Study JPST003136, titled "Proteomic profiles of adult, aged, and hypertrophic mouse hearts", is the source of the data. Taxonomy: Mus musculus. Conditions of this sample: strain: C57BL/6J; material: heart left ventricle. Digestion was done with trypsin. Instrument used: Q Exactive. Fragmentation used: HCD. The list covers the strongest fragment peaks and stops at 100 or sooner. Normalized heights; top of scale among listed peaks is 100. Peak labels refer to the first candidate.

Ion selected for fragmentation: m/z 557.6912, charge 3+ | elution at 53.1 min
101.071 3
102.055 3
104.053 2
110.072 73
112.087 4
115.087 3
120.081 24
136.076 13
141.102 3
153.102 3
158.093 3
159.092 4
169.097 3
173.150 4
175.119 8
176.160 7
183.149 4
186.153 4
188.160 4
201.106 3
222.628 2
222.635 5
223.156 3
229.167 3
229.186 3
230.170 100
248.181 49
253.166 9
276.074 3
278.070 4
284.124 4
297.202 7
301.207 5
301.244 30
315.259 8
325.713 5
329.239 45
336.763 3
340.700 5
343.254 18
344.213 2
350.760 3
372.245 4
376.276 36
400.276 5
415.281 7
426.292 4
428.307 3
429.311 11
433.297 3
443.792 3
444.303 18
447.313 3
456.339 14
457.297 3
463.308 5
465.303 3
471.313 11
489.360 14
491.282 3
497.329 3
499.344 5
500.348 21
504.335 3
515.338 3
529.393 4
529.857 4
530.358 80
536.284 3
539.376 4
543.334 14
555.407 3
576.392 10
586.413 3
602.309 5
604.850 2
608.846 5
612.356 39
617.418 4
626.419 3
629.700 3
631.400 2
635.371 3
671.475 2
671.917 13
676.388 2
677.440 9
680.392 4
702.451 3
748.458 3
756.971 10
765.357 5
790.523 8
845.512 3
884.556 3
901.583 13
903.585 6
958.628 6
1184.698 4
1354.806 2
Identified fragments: y1 = 376.276; y2 = 489.360; y3 = 576.392; y4 = 677.440; y5 = 790.523; y7++ = 530.358; y10++ = 671.917; b1 = 329.239; b2 = 426.292; b3 = 497.329; b4 = 612.356; y6-NH3++ = 465.303; a1 = 301.244; int PAD = 284.124; Imm-R-NH3 = 112.087; cleaved tag = 230.170
First choice: (+229.16)-VPADIRLTSIK(+229.16)
Conf.: very high
Runners-up: none
PTMs: a TMT 6/10/11-plex tag on the N-terminus and a TMT 6/10/11-plex tag on K11
Calculated mass: 1670.0496 Da
Mass error: +1.3 ppm
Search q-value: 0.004
Source protein: Sarcoplasmic/endoplasmic reticulum calcium ATPase 2 (Atp2a2, O55143)